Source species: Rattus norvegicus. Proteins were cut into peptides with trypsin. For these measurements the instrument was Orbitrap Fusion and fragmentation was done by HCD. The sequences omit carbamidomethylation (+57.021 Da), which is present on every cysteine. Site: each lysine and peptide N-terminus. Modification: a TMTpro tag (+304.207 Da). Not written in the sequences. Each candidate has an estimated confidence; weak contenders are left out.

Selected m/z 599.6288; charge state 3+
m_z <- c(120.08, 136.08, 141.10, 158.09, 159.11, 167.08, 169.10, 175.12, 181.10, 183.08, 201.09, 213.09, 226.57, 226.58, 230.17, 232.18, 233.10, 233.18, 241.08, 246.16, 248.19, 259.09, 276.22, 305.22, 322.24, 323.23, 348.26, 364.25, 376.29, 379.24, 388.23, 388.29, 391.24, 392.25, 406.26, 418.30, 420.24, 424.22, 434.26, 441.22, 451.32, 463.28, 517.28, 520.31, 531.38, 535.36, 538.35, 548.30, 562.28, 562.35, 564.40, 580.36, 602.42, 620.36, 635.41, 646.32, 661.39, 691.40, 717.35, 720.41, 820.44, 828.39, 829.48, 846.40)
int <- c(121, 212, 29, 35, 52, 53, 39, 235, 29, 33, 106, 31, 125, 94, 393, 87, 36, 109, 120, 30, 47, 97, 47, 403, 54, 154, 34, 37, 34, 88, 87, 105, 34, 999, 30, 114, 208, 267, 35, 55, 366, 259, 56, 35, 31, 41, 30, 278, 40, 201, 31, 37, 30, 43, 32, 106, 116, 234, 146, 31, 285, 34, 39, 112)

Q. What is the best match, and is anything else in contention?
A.
1) SAVEEMEAEEAAAR	near certain, 99%

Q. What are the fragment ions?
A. b1+ = 392.25 | tag ion = 305.22 | b5+ = 820.44 | b2+ = 463.28 | y1+ = 175.12 | b4+ = 691.40 | b3+ = 562.35 | y7+ = 717.35 | y8+ = 846.40 | y6+ = 646.32 | y4+ = 388.23 | y5+ = 517.28 | a1+ = 364.25 | y1-NH3+ = 158.09 | y8-H2O+ = 828.39 | y2+ = 246.16

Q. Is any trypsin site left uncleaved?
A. No, none.

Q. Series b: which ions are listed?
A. b1, b2, b3, b4 and b5.